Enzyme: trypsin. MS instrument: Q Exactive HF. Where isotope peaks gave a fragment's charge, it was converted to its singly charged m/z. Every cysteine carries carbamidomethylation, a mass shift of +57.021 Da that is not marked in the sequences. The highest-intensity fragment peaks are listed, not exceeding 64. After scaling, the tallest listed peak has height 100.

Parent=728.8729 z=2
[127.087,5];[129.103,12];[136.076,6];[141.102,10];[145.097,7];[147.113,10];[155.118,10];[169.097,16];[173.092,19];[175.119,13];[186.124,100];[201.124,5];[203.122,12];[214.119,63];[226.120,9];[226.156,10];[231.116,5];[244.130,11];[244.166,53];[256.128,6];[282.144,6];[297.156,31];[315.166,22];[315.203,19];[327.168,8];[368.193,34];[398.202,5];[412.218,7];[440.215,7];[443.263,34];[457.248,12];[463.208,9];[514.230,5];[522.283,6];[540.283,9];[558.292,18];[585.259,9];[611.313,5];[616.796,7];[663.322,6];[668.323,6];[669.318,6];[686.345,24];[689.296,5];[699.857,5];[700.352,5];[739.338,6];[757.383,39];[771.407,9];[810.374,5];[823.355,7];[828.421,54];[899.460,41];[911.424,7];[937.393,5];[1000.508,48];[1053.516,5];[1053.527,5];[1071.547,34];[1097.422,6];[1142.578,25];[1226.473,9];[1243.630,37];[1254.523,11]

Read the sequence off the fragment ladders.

The precursor, m/z 728.8729 with charge state 2+, has neutral mass 1455.731 Da.

y ladder as read from the C-terminus, with water plus a proton (19.018) as the base:
y1 147.113: +128.095 = K
y2 244.166: +97.053 = P
y3 315.203: +71.037 = A
y? 443.263: +128.060 = a gap, perhaps Q, or A + G
y? 686.345: +243.082 = a gap, perhaps D + Q, or E + N, or G + W
y? 757.383: +71.038 = A
y? 828.421: +71.038 = A
y? 1000.508: +172.087 = a gap, perhaps A + T
y? 1071.547: +71.039 = A
y? 1142.578: +71.031 = A
y? 1243.630: +101.052 = T
Subtract the last y ion from the whole peptide (MH+): 213.11 = a gap, perhaps G + R, or N + V

For the b series, read from the N-terminus and start from a proton (1.007):
b2 214.119: +213.112 = a gap, perhaps G + R, or N + V
b3 315.166: +101.047 = T
b5 457.248: +142.082 = possibly A + A
b6 558.292: +101.044 = T
b? 771.407: +213.115 = a gap, perhaps G + R, or N + V
b? 899.460: +128.053 = Q

Joining the ladders at b 558.292 and y 828.421: 71.03 = A
Joining the ladders at b 899.460 and y 443.263: 115.02 = D

Putting the steps together: {213.112}TAATAAAQD{128.060}APK. This is not a full sequence.

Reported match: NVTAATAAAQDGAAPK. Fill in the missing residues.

213.112: NV, 213.111 by calculation
128.060: GA, 128.059 by calculation
Whole peptide: calculated 1455.732 Da, measured 1455.731.

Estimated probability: 99%
Fragment assignments: y1-H2O at 129.103, int(AP-CO) at 141.102, int(TA-CO) at 145.097, y1 at 147.113, int(AP) at 169.097, int(TA) at 173.092, a2 at 186.124, int(VT) at 201.124, b2 at 214.119, int(TAA-H2O) at 226.120, y2-H2O at 226.156, int(TAA) at 244.130, y2 at 244.166, b3-H2O at 297.156, b3 at 315.166, y3 at 315.203, b4-H2O at 368.193, b5-NH3 at 440.215, y5 at 443.263, b5 at 457.248, b6-H2O at 540.283, b6 at 558.292, b7-H2O at 611.313, y7-NH3 at 669.318, y7 at 686.345, y8 at 757.383, b9 at 771.407, y9 at 828.421, b10 at 899.460, y11 at 1000.508, y12-H2O at 1053.527, y12 at 1071.547, y13 at 1142.578, y14 at 1243.630